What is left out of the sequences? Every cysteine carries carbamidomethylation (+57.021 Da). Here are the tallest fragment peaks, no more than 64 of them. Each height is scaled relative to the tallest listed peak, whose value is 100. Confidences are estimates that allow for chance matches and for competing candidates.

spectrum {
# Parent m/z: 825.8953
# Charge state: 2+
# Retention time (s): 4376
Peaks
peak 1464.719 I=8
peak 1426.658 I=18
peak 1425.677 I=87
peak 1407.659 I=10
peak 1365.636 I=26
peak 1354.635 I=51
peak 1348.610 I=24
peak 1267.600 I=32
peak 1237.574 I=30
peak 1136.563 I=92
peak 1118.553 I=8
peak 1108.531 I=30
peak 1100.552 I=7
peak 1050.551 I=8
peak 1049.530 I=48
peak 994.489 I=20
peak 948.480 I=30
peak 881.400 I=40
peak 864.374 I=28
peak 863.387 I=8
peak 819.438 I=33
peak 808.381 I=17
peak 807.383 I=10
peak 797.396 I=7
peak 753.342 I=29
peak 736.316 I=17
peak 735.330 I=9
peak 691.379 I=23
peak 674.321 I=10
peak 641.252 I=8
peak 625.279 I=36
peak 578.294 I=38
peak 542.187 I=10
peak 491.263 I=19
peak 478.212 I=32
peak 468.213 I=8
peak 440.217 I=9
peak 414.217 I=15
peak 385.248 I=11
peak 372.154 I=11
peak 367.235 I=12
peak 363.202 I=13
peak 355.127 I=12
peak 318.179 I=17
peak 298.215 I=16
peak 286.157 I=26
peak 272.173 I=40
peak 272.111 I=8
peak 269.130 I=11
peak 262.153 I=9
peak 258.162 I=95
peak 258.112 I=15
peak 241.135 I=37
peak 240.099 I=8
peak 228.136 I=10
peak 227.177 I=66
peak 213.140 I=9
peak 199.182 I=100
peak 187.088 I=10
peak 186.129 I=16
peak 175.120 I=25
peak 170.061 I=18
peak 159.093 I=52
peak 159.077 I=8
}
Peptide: WVQENIQQFCGNK
Certainty: 0.99
Mods: only the fixed ones
Chemical formula: C72H107N21O22S
Precursor mass error: +8.5 ppm
Share of listed intensity explained: 34%
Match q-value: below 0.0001
Neutral mass: 1649.776 Da
Residues the ladder does not order: W1-V2, G11-K13
Ion assignments: 159.093 imm. W, 258.162 a2, 286.157 b2, 318.179 y3, 372.154 int. QEN, 414.217 b3, 478.212 y4, 625.279 y5, 674.321 y11-H2O++, 736.316 y6-NH3, 753.342 y6, 864.374 y7-NH3, 881.400 y7, 994.489 y8, 1108.531 y9, 1237.574 y10, 1348.610 y11-NH3, 1365.636 y11

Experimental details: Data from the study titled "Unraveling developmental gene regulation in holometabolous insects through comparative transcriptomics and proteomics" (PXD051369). Sample species: Bombyx mori. Sample conditions: material: whole animal; time: egg, freshly laid (white); stage: egg. Peptides were generated by digestion with trypsin. Peptides were fragmented with HCD and the spectra were recorded on Orbitrap Exploris 480.